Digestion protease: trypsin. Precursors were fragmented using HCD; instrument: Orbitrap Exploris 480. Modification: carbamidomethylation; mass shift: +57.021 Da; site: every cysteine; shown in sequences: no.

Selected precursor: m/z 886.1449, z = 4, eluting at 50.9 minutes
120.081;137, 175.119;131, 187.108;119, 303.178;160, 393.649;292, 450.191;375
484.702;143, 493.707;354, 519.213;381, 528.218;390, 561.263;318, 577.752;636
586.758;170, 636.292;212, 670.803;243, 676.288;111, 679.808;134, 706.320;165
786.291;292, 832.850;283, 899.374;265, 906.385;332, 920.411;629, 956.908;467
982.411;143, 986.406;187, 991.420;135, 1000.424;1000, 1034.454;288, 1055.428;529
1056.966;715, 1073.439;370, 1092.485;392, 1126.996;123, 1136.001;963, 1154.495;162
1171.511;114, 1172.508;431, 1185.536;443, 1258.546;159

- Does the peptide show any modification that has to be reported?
  Yes, it is modified: oxidation on M5 and oxidation on M7.

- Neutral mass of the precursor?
  Computed: 3540.550 Da. Method: (m/z − 1.00728) × 4.

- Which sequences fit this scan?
  DAHPM[Oxidation]AM[Oxidation]LSSVVSALSTFYQDSHNPFDEEQR (99%)

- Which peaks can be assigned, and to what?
  y1 175.119, y2 303.178, y4 561.263, y5 676.288, y7 920.411, y8 1034.454, y9 1171.511, y10 1258.546, y13++ 832.850, y14++ 906.385, y15++ 956.908, y16++ 1000.424, y17++ 1056.966, y18++ 1092.485, y19++ 1136.001, y20++ 1185.536, b7 786.291, b7++ 393.649, b8 899.374, b8++ 450.191, b9 986.406, b9++ 493.707, b10 1073.439, b11 1172.508, b11++ 586.758, b12++ 636.292, b13++ 679.808, y16-H2O++ 991.420, y19-H2O++ 1126.996, b9-H2O++ 484.702, b10-H2O 1055.428, b10-H2O++ 528.218, b11-H2O 1154.495, b11-H2O++ 577.752, b13-H2O++ 670.803, b14-H2O++ 706.320, int SV 187.108, imm. F 120.081

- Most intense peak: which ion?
  The signal at m/z 1000.424 corresponds to y16++, namely the last 16 residues (STFYQDSHNPFDEEQR), charge 2+.